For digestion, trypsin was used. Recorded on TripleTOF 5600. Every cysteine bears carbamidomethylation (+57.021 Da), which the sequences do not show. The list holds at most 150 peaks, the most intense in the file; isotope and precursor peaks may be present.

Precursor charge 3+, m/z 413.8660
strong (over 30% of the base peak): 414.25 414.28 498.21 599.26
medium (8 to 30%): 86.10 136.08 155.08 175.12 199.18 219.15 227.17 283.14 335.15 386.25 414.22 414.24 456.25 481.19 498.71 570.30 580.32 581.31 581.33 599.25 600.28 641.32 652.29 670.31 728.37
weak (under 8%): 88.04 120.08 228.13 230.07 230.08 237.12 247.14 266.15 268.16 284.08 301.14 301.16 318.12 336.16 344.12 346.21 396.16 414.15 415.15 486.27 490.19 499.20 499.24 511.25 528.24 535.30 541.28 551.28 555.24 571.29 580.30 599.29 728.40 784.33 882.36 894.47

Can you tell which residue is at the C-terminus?
Arginine (R).

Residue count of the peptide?
Number of residues: 10.

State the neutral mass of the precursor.
(m/z − 1.00728) × 3 = 1238.576 Da.

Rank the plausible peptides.
IINDNATYCR (0.99)

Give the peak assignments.
175.12 -> y1; 335.15 -> y2; 498.21 -> y3; 599.26 -> y4; 670.31 -> y5; 784.33 -> y6; 227.17 -> b2; 456.25 -> b4; 570.30 -> b5; 641.32 -> b6; 318.12 -> y2-NH3; 481.19 -> y3-NH3; 652.29 -> y5-H2O; 555.24 -> y9-NH3 2+; 199.18 -> a2; 344.12 -> NDN internal; 86.10 -> Imm-L/I; 88.04 -> Imm-D; 136.08 -> Imm-Y

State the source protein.
Nucleolar protein 56 (NOP56, O00567), residues 203 to 212.

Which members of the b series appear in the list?
b2, b4, b5 and b6.

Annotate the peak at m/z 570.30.
Identity of m/z 570.30: b5 - the first 5 residues (IINDN), charge 1+.

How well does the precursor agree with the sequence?
Calculated m/z: 413.8644; error: +3.9 ppm.